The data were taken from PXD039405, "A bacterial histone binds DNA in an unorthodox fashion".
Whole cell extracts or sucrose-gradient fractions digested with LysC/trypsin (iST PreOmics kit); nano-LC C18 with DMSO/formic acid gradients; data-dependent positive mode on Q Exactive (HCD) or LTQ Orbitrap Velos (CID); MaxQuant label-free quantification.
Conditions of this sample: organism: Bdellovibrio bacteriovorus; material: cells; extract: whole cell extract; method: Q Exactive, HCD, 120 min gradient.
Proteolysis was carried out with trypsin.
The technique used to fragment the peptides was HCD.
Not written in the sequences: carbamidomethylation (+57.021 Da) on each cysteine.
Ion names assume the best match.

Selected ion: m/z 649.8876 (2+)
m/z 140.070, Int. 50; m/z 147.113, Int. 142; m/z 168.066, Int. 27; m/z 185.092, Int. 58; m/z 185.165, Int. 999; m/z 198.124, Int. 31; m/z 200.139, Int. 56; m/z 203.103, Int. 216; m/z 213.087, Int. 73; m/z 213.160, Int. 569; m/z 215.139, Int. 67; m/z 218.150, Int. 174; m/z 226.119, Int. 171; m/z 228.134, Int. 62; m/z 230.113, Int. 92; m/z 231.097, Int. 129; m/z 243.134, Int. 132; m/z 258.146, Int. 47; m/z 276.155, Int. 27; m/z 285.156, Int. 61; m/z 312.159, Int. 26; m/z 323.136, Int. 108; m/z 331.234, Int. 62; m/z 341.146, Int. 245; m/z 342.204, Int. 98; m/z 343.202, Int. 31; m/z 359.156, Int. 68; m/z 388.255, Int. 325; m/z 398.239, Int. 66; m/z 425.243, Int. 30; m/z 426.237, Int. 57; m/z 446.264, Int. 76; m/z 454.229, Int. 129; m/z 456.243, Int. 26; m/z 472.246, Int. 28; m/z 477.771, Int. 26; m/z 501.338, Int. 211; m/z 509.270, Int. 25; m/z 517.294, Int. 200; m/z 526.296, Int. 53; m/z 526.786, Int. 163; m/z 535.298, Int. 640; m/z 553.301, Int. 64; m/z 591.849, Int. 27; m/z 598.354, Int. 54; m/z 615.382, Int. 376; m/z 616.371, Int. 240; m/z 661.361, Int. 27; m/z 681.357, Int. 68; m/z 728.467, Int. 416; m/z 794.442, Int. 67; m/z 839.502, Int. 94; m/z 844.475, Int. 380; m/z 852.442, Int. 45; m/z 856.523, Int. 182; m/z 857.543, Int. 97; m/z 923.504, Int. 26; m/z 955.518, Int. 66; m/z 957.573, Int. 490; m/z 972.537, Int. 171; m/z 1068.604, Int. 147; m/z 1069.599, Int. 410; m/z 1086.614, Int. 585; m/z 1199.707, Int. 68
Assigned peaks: 147.113 is y1 +K; 218.150 is y2 +A; 331.234 is y3 +L; 388.255 is y4 +G; 501.338 is y5 +L; 615.382 is y6 +N; 728.467 is y7 +L; 856.523 is y8 +Q; 957.573 is y9 +T; 1086.614 is y10 +E; 1199.707 is y11 +L; 213.160 is b2 +VL; 342.204 is b3 +E; 200.139 is y2-H2O; 598.354 is y6-NH3; 839.502 is y8-NH3; 1068.604 is y10-H2O; 535.298 is y10-NH3^2; 425.243 is b4-H2O; 553.301 is b5-H2O; 185.165 is a2; 215.139 is LE-CO internal; 228.134 is LN internal; 230.113 is TQ internal; 243.134 is LE internal; 285.156 is NLG internal; 341.146 is ETQ-H2O internal; 359.156 is ETQ internal; 398.239 is LNLG internal
Potential peptides:
  VLETQLNLGLAK (secure)
Modified residues: none | Monoisotopic mass: 1297.7606 Da | Explained intensity: 66% | Bonds covered: 11 of 11 | Order not fixed by the main ion series: none
Probably co-isolated: TEPQDIVAGLEK (2+), giving 231.097 is b2; 276.155 is y2; 446.264 is y4; 517.294 is y5; 616.371 is y6; 844.475 is y8; 972.537 is y9